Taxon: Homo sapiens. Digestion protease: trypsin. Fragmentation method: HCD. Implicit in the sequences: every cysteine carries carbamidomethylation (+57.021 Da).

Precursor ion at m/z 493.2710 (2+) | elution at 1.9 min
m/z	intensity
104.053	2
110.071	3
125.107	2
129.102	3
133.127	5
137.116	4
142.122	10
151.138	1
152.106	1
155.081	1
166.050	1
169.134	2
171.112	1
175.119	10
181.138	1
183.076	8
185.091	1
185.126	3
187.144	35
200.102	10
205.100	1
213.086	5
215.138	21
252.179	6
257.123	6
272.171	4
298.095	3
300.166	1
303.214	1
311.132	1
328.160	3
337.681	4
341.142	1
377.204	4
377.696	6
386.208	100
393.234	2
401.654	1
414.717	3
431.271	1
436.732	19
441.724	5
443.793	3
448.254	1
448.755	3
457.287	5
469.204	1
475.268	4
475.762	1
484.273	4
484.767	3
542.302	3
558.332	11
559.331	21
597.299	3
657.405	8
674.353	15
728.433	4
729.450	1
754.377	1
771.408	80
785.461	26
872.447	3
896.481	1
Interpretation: ITPDQQKR 90%
Modified residues: none; Elemental formula: C41H72N14O14; Share of listed intensity explained: 66%; Protein's organism: Homo sapiens; Order not fixed by the main ion series: none
Marked peaks: y1 175.119 | PD-CO internal 185.091 | a2 187.144 | PD internal 213.086 | b2 215.138 | y2 303.214 | y5^2 337.681 | PDQ internal 341.142 | y6-H2O^2 377.204 | y6-NH3^2 377.696 | y6^2 386.208 | y3 431.271 | y7^2 436.732 | PDQQ internal 469.204 | p-H2O^2 484.273 | y4-NH3 542.302 | y4 559.331 | PDQQK internal 597.299 | y5 674.353 | y6-NH3 754.377 | y6 771.408
Looks chimeric with: AQGAVTGKPR/2 at m/z 492.78, with b2 200.102 | b3 257.123 | y2 272.171 | b4 328.160 | y4 457.287 | y5 558.332 | y6 657.405 | y8 785.461